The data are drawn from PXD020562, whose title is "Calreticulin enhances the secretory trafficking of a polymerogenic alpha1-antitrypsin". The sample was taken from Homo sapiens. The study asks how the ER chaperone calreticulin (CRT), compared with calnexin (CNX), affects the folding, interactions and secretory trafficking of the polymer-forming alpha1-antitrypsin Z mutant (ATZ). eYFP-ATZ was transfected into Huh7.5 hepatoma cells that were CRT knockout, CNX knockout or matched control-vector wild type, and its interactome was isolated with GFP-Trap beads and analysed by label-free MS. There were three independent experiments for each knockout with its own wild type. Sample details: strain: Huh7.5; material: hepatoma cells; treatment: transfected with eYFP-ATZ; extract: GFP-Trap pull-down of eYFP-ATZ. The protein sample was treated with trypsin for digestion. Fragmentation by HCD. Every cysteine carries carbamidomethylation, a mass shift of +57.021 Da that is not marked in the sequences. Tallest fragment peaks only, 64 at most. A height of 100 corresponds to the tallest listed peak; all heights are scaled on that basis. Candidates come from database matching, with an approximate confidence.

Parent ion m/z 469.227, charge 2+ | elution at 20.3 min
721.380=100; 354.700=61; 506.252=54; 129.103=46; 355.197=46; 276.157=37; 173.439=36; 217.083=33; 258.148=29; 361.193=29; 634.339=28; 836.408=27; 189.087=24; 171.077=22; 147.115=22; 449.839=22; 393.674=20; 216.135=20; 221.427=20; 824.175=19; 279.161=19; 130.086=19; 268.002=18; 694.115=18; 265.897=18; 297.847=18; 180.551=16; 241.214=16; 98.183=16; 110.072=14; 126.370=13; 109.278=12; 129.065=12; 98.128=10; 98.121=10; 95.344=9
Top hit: TDSKTEEK (0.99)
PTMs: none
Calculated monoisotopic mass: 936.4400 Da
Intensity explained: 50%
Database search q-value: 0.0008
Source protein: RalBP1-associated Eps domain-containing protein 1 (REPS1, Q96D71)
Species: Homo sapiens
Observed mass: 936.439 Da
Residues the ladder does not order: T5-E6
Fragment matches: 147.115 -> y1; 276.157 -> y2; 506.252 -> y4; 634.339 -> y5; 721.380 -> y6; 361.193 -> y6^2; 836.408 -> y7; 217.083 -> b2; 129.103 -> y1-H2O; 130.086 -> y1-NH3; 258.148 -> y2-H2O; 189.087 -> a2; 216.135 -> internal SK